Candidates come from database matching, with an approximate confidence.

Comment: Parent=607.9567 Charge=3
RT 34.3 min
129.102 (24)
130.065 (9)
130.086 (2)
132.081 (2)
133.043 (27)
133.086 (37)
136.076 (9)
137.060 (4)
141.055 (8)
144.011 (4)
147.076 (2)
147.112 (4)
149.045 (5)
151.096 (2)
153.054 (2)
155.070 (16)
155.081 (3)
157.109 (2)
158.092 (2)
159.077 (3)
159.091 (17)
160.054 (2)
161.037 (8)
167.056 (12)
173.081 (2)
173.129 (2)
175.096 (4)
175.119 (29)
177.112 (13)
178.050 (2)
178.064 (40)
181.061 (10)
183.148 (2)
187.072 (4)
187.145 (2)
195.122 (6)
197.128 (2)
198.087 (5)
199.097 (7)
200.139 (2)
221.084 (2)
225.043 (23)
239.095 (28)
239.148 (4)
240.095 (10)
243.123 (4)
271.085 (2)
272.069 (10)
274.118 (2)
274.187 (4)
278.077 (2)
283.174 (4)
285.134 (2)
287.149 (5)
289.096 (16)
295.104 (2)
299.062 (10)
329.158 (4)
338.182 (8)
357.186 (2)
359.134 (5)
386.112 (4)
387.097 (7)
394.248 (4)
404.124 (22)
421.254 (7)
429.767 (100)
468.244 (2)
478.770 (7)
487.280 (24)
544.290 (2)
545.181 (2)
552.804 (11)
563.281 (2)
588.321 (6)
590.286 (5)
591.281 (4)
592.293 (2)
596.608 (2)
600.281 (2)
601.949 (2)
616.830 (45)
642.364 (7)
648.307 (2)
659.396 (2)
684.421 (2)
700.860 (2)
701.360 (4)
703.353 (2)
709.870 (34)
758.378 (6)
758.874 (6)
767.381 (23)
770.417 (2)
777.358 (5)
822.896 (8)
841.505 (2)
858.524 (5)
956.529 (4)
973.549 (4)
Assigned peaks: 175.119 y1; 659.396 y6; 394.248 y7^2+; 858.524 y8; 429.767 y8^2+; 973.549 y9; 487.280 y9^2+; 552.804 y10^2+; 588.321 y11^2+; 616.830 y12^2+; 709.870 y13^2+; 767.381 y14^2+; 289.096 b2; 404.124 b3; 157.109 y1-H2O; 158.092 y1-NH3; 642.364 y6-NH3; 841.505 y8-NH3; 421.254 y8-NH3^2+; 956.529 y9-NH3; 478.770 y9-NH3^2+; 544.290 y10-NH3^2+; 700.860 y13-H2O^2+; 701.360 y13-NH3^2+; 758.378 y14-H2O^2+; 758.874 y14-NH3^2+; 822.896 y15-NH3^2+; 271.085 b2-H2O; 272.069 b2-NH3; 386.112 b3-H2O; 387.097 b3-NH3; 133.043 a1; 601.949 parent-H2O^3+; 159.077 internal DA-CO; 187.072 internal DA; 200.139 internal AK; 359.134 internal DWG; 159.091 immonium W
Hits:
- C(cam)QDWGAMDAKAGSLRR | almost certain
Modified residues: carbamidomethylation on C1 | Elemental formula: C74H120N26O24S2 | Mass error: +4.0 ppm | Matched intensity: 54% | Bond coverage: 10 of 15 | From protein: Gamma-crystallin C (CRYGC, P07315) | Neutral mass: 1820.848 Da

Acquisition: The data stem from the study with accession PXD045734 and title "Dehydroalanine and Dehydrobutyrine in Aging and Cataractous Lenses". The sample comes from Homo sapiens. Conditions of this sample: material: lens fiber cells; extract: urea-insoluble fraction; lens region: outer nucleus. Digested with trypsin. Acquisition details: instrument Q Exactive, fragmentation HCD.